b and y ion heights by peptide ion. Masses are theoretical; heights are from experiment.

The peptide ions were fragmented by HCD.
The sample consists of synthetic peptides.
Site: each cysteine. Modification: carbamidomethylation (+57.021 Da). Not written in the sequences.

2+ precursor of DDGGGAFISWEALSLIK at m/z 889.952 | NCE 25
147.11/9 [y(1)]
231.06/2 [b(2)]
260.20/8 [y(2)]
288.08/2 [b(3)]
345.10/5 [b(4)]
373.28/7 [y(3)]
402.13/8 [b(5)]
460.31/22 [y(4)]
473.16/36 [b(6)]
573.40/7 [y(5)]
620.23/41 [b(7)]
644.43/12 [y(6)]
653.87/1 [y(11) 2+]
717.90/1 [y(13) 2+]
733.32/29 [b(8)]
746.41/2 [y(14) 2+]
773.48/16 [y(7)]
774.92/6 [y(15) 2+]
820.35/8 [b(9)]
832.44/1 [y(16) 2+]
959.56/26 [y(8)]
1006.43/2 [b(10)]
1046.59/100 [y(9)]
1135.47/2 [b(11)]
1159.67/46 [y(10)]
1206.51/2 [b(12)]
1306.74/27 [y(11)]
1319.59/2 [b(13)]
1377.78/3 [y(12)]
1406.62/1 [b(14)]
1434.80/2 [y(13)]

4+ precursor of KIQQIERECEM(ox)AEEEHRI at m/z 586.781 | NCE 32
132.10/3 [y(1)]
213.13/20 [y(3) 2+]
242.19/11 [b(2)]
277.66/8 [y(4) 2+]
288.20/21 [y(2)]
306.20/2 [b(5) 2+]
342.18/17 [y(5) 2+]
370.24/5 [b(3)]
406.70/11 [y(6) 2+]
425.26/75 [y(3)]
438.89/5 [b(10) 3+]
442.22/17 [y(7) 2+]
448.77/3 [b(7) 2+]
487.90/23 [b(11) 3+]
498.30/8 [b(4)]
511.58/2 [b(12) 3+]
513.29/8 [b(8) 2+]
515.73/4 [y(8) 2+]
554.30/53 [y(4)]
593.31/38 [b(9) 2+]
611.39/4 [b(5)]
616.27/4 [y(14) 3+]
657.83/93 [b(10) 2+]
658.96/7 [y(15) 3+]
683.35/100 [y(5)]
701.65/11 [y(16) 3+]
731.34/62 [b(11) 2+]
739.34/12 [y(17) 3+]
766.86/39 [b(12) 2+]
812.39/36 [y(6)]
831.38/18 [b(13) 2+]
867.36/9 [y(13) 2+]
883.43/23 [y(7)]
895.91/7 [b(14) 2+]
923.91/14 [y(14) 2+]
987.94/12 [y(15) 2+]

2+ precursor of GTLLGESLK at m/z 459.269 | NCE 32
147.11/9 [y(1)]
159.08/12 [b(2)]
260.20/8 [y(2)]
272.16/10 [b(3)]
323.69/1 [y(6) 2+]
347.23/16 [y(3)]
380.23/1 [y(7) 2+]
385.24/1 [b(4)]
476.27/4 [y(4)]
533.29/100 [y(5)]
646.38/74 [y(6)]
759.46/29 [y(7)]

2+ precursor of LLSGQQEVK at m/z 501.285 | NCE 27
147.11/6 [y(1)]
227.18/45 [b(2)]
246.18/5 [y(2)]
314.21/4 [b(3)]
316.17/1 [y(5) 2+]
344.68/1 [y(6) 2+]
371.23/1 [b(4)]
375.22/2 [y(3)]
388.20/6 [y(7) 2+]
444.74/8 [y(8) 2+]
499.29/1 [b(5)]
503.28/3 [y(4)]
627.35/1 [b(6)]
631.34/2 [y(5)]
688.36/10 [y(6)]
756.39/1 [b(7)]
775.39/100 [y(7)]
855.46/1 [b(8)]
888.48/9 [y(8)]

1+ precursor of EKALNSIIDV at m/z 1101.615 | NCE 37
233.11/9 [y(2)]
258.14/68 [b(2)]
329.18/100 [b(3)]
442.27/40 [b(4)]
556.31/7 [b(5)]
643.34/18 [b(6)]
756.43/13 [b(7)]

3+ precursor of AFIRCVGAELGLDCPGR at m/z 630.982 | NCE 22
175.12/1 [y(1)]
219.11/2 [b(2)]
245.12/1 [y(4) 2+]
302.63/4 [y(5) 2+]
329.19/13 [y(3)]
359.17/8 [y(6) 2+]
387.68/9 [y(7) 2+]
402.71/1 [b(7) 2+]
438.23/7 [b(8) 2+]
444.22/17 [y(8) 2+]
489.22/22 [y(4)]
502.75/52 [b(9) 2+]
508.75/6 [y(9) 2+]
559.29/24 [b(10) 2+]
587.81/36 [b(11) 2+]
604.25/55 [y(5)]
644.35/11 [b(12) 2+]
701.86/8 [b(13) 2+]
717.33/23 [y(6)]
747.40/10 [b(6)]
774.36/100 [y(7)]
780.37/1 [y(14) 2+]
781.88/4 [b(14) 2+]
804.42/6 [b(7)]
836.92/3 [y(15) 2+]
875.46/13 [b(8)]
887.44/16 [y(8)]
1004.50/49 [b(9)]
1016.48/5 [y(9)]
1117.58/8 [b(10)]
1174.60/15 [b(11)]
1287.69/1 [b(12)]

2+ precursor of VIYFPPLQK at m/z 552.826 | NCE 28
147.11/2 [y(1)]
213.16/33 [b(2)]
275.17/1 [y(2)]
291.68/6 [y(5) 2+]
365.22/2 [y(6) 2+]
376.22/13 [b(3)]
388.26/1 [y(3)]
446.75/2 [y(7) 2+]
485.31/5 [y(4)]
503.29/1 [y(8) 2+]
523.29/1 [b(4)]
582.36/100 [y(5)]
729.43/27 [y(6)]
892.49/70 [y(7)]
1005.58/3 [y(8)]

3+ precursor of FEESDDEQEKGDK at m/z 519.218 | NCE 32
147.11/28 [y(1)]
277.12/60 [b(2)]
319.16/20 [y(3)]
417.20/8 [y(7) 2+]
447.26/17 [y(4)]
474.72/18 [y(8) 2+]
532.23/16 [y(9) 2+]
575.75/67 [y(10) 2+]
640.27/100 [y(11) 2+]
704.36/12 [y(6)]
704.79/33 [y(12) 2+]
705.27/36 [b(12) 2+]
833.40/10 [y(7)]
948.43/13 [y(8)]

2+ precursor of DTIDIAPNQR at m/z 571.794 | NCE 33
175.12/6 [y(1)]
217.08/31 [b(2)]
303.18/2 [y(2)]
330.17/9 [b(3)]
349.70/1 [y(6) 2+]
417.22/2 [y(3)]
445.19/31 [b(4)]
514.27/80 [y(4)]
514.28/80 [y(9) 2+]
558.28/3 [b(5)]
585.31/100 [y(5)]
629.31/1 [b(6)]
698.39/54 [y(6)]
813.42/97 [y(7)]
926.51/15 [y(8)]

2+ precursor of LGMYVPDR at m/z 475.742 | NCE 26
171.11/14 [b(2)]
175.12/14 [y(1)]
302.15/19 [b(3)]
387.20/79 [y(3)]
390.69/25 [y(6) 2+]
465.22/9 [b(4)]
486.27/59 [y(4)]
564.29/3 [b(5)]
649.33/100 [y(5)]
780.37/24 [y(6)]
837.39/76 [y(7)]